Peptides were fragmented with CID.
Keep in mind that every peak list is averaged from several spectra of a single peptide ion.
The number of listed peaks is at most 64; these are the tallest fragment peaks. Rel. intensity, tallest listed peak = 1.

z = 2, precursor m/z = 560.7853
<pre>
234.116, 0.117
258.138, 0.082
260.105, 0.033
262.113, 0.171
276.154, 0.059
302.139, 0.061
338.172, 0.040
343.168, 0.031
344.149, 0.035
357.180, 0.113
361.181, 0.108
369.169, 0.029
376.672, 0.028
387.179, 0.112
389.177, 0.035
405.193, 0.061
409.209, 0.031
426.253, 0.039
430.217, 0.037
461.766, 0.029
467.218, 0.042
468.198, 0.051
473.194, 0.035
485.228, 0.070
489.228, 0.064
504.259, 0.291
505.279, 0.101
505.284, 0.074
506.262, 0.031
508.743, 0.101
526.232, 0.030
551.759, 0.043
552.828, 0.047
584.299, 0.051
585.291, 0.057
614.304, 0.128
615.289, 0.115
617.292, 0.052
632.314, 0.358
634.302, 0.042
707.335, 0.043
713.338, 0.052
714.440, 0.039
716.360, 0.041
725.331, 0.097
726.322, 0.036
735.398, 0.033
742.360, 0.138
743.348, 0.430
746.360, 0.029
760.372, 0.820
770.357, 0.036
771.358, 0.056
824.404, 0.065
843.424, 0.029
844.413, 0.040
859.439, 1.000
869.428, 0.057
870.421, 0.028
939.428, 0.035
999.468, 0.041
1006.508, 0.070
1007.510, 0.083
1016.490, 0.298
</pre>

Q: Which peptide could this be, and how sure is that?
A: NFVQQVEEK
P(correct): 0.99

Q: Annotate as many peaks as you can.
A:
y2 276.154
y3 405.193
y4 504.259
y5 632.314
y6 760.372
y7 859.439
y7^2+ 430.217
y8 1006.508
b2 262.113
b3 361.181
b5 617.292
b6 716.360
y2-H2O 258.138
y3-H2O 387.179
y5-H2O 614.304
y5-NH3 615.289
y6-H2O 742.360
y6-NH3 743.348
b3-H2O 343.168
b3-NH3 344.149
a2 234.116
internal QQVE 485.228
y8 isotope 1007.510

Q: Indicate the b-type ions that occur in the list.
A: b2, b3, b5 and b6.